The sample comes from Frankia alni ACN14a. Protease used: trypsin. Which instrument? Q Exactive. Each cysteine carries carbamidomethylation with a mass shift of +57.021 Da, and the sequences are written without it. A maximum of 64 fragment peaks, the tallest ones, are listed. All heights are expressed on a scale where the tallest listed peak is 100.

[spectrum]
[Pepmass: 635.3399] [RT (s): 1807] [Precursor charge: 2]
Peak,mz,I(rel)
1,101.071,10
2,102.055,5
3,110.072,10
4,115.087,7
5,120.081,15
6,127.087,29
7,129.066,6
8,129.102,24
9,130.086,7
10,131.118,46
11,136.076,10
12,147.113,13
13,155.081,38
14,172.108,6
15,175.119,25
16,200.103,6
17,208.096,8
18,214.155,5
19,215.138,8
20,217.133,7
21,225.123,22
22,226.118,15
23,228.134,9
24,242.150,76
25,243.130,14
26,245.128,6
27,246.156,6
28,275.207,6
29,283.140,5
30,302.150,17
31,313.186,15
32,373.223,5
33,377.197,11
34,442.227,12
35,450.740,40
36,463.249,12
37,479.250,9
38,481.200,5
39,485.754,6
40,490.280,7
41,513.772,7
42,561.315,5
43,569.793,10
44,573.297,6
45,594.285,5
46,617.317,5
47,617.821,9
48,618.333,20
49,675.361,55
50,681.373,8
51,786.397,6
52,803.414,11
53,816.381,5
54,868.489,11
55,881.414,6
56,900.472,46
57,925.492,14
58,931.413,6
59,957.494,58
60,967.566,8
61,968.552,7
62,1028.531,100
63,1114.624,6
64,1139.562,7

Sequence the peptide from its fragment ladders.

Given a precursor m/z of 635.3399 and a charge of 2+, the neutral mass equals 1268.665 Da.

y series, C-terminal residue first, counted from water plus a proton (19.018):
y1 175.119: +156.101 = R
y2 246.156: +71.037 = A
y3 377.197: +131.041 = M
y4 490.280: +113.083 = L/I
y5 561.315: +71.035 = A
y6 618.333: +57.018 = G
y7 675.361: +57.028 = G
y8 803.414: +128.053 = Q
y9 900.472: +97.058 = P
y10 957.494: +57.022 = G
y11 1028.531: +71.037 = A
Beyond the last y ion, up to the whole peptide (MH+): 241.14 = a gap (could be L/I + Q, in either order)

Here is the b series, read from the N-terminus and starting from a proton (1.007):
b2 242.150: +241.143 = a gap (could be L/I + Q, in either order)
b3 313.186: +71.036 = A

From these steps alone: <gap 241.143>AGPQGGALMAR. Read L as L or I.

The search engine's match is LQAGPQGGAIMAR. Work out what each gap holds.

241.143 Da is LQ, whose residues add up to 241.143.
Peptide mass: 1268.666 Da (calculated).

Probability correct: 0.99
Peaks accounted for:
Q immonium 101.071
internal-GP-CO 127.087
internal-AG 129.066
internal-GP 155.081
internal-QA-CO 172.108
y1+ 175.119
internal-QA 200.103
a2+ 214.155
b2-NH3+ 225.123
internal-PQ 226.118
b2+ 242.150
y2+ 246.156
internal-GPQ 283.140
b3+ 313.186
y3+ 377.197
y9-NH3++ 442.227
y9++ 450.740
y10++ 479.250
y4+ 490.280
y5+ 561.315
y6+ 618.333
y7+ 675.361
y8-NH3+ 786.397
y8+ 803.414
y9+ 900.472
y10+ 957.494
y11+ 1028.531
y12-NH3+ 1139.562